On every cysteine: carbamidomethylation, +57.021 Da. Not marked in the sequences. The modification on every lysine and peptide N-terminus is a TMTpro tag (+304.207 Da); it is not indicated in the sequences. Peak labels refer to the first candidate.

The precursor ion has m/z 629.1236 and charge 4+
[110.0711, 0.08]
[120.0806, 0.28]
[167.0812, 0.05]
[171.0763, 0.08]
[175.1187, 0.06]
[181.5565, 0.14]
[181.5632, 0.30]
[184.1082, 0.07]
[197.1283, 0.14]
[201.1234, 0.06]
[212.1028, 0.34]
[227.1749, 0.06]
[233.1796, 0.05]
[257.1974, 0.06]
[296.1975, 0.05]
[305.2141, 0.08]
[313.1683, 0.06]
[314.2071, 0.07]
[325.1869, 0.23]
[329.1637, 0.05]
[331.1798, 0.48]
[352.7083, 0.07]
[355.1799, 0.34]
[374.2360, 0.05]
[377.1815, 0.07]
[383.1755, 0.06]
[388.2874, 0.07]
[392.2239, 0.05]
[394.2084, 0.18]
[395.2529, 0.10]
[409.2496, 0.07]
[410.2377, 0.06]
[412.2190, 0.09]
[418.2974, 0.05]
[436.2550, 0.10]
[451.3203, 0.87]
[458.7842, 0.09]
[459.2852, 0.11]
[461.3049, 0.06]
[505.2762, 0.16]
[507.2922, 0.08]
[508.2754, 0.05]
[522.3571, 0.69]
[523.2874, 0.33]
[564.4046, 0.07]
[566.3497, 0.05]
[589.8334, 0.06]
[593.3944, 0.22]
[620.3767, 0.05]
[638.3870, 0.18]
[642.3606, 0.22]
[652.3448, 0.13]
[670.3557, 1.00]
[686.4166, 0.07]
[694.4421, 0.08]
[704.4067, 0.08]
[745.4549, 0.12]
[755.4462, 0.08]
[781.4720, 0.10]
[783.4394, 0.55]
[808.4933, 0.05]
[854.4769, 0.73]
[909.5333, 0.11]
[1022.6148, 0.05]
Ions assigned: [(451.32, "y1+"), (522.36, "y2+"), (593.39, "y3+"), (694.44, "y4+"), (781.47, "y5+"), (909.53, "y7+"), (1022.61, "y8+"), (436.26, "b1+"), (523.29, "b2+"), (670.36, "b3+"), (783.44, "b4+"), (854.48, "b5+"), (505.28, "b2-H2O+"), (652.34, "b3-H2O+"), (642.36, "a3+"), (755.45, "a4+"), (184.11, "internal PN-CO"), (201.12, "internal LS"), (212.10, "internal PN"), (227.17, "internal II"), (296.20, "internal LSI-H2O"), (314.21, "internal LSI"), (325.19, "internal PNL"), (412.22, "internal PNLS"), (638.39, "internal PNLSII"), (120.08, "imm(F)"), (305.21, "tag ion")]
Top hit: MSFIAPNLSIIIGASTAAK [99%]
Mods: only the fixed ones
Chemical formula: C102[13C]14H195N23[15N]4O31S
Calculated mass: 2512.4584 Da
Intensity explained: 66%
Bonds covered: 12 of 18
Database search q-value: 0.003
Source protein: U4/U6 small nuclear ribonucleoprotein Prp31 (PRPF31, Q8WWY3)
Species: Homo sapiens

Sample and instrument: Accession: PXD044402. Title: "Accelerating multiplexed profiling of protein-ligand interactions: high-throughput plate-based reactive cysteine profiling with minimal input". Organism(s): Homo sapiens. Experimental condition: strain: HEK293T; material: cell lysate; extract: DBIA-labelled cysteine peptides, streptavidin enrichment. Protein digestion was performed with trypsin. MS instrument: Orbitrap Eclipse | fragmentation: HCD.